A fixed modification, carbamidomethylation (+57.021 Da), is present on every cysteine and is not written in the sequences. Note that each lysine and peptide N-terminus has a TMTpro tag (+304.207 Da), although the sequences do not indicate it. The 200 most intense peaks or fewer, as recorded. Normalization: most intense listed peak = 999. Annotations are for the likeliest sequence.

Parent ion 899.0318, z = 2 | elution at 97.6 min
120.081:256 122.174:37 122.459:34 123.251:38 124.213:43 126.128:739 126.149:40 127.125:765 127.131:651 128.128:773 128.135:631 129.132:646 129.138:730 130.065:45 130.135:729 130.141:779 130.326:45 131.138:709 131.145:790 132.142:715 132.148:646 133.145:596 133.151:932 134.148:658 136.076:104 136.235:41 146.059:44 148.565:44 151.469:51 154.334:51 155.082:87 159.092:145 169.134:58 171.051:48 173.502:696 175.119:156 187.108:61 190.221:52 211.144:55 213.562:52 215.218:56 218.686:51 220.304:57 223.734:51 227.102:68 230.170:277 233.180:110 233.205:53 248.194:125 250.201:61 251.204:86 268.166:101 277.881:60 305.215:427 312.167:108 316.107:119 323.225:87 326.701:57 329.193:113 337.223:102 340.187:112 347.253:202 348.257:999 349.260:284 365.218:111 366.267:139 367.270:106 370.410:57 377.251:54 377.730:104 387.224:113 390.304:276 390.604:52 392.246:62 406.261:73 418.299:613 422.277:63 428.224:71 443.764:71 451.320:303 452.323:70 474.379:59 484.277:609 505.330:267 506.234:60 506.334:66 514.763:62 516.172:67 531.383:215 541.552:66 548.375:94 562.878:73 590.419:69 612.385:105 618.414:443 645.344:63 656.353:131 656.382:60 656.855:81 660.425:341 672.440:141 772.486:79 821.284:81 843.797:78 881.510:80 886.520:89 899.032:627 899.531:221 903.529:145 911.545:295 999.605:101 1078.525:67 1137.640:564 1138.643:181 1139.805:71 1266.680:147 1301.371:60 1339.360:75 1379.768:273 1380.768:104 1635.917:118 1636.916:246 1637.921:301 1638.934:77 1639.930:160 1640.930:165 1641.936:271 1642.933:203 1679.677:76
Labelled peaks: 133.151 [reporter] | 131.145 [reporter] | 130.141 [reporter] | 128.128 [reporter] | 127.125 [reporter] | 126.128 [reporter] | 129.138 [reporter] | 130.135 [reporter] | 132.142 [reporter] | 131.138 [reporter] | 134.148 [reporter] | 127.131 [reporter] | 129.132 [reporter] | 132.148 [reporter] | 128.135 [reporter] | 899.032 [p²⁺] | 418.299 [b1] | 133.145 [reporter] | 1137.640 [y10] | 305.215 [tag ion] | 660.425 [b3] | 911.545 [y8] | 390.304 [a1] | 1379.768 [y12] | 899.531 [p²⁺ M+1] | 531.383 [b2] | 1138.643 [y10 M+1] | 175.119 [y1] | 1266.680 [y11] | 159.092 [immonium W] | 329.193 [y3] | 340.187 [int. LEP] | 312.167 [y3-NH3] | 612.385 [y6] | 1380.768 [y12 M+1] | 999.605 [b6] | 886.520 [b5]
Candidate: ILEPELWLAVGPR 99%
Modifications: only the fixed ones; Chemical formula: C79[13C]7H138N18[15N]2O21; Calculated mass: 1796.0521 Da; Intensity explained: 60%

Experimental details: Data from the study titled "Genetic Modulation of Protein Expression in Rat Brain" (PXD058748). This one is from Rattus norvegicus. Conditions of this sample: material: whole brain. The peptides result from digestion with trypsin. Mass spectrometer: Orbitrap Fusion. Fragmentation method: HCD.